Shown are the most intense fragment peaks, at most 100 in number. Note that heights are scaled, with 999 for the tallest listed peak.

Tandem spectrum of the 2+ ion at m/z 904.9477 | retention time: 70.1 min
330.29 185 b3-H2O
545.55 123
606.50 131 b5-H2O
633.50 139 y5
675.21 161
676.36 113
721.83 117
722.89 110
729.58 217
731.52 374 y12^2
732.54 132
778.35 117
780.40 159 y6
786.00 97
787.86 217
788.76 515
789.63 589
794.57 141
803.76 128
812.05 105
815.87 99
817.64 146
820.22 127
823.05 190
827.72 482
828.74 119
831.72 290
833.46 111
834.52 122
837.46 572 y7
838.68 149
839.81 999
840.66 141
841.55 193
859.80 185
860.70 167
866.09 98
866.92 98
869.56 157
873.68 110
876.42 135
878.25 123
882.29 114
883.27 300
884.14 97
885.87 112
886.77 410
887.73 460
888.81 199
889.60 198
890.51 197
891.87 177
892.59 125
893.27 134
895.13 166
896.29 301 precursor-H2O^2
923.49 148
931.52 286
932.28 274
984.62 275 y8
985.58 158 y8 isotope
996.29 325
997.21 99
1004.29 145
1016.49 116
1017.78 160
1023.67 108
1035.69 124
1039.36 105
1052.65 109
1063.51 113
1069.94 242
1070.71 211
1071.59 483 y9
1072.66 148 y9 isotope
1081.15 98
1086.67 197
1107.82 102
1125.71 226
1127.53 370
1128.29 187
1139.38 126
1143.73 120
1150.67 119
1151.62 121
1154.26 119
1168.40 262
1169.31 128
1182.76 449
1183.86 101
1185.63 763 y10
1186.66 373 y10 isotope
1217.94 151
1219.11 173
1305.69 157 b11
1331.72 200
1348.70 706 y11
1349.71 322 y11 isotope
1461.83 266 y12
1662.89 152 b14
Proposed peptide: FSILYNSFGFENKDK (near certain, 99%)
Chemical formula: C85H121N19O25 | Precursor error: +1.5 ppm | Neutral mass: 1807.881 Da | Order not shown by the fragments: F1-I3, N12-D14

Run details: The sample analysed here came from Clostridioides difficile 050-P50-2011. Sample details: material: cells (cytoplasmic proteome); genotype: wild type; treatment: low iron; dose: 0.2 µM iron; time: exponential growth phase; medium: Clostridium difficile minimal medium (CDMM). Protein cleavage by trypsin. For these measurements the instrument was LTQ Orbitrap Elite and fragmentation was done by CID. Expect fragment mass errors of up to 0.5 m/z.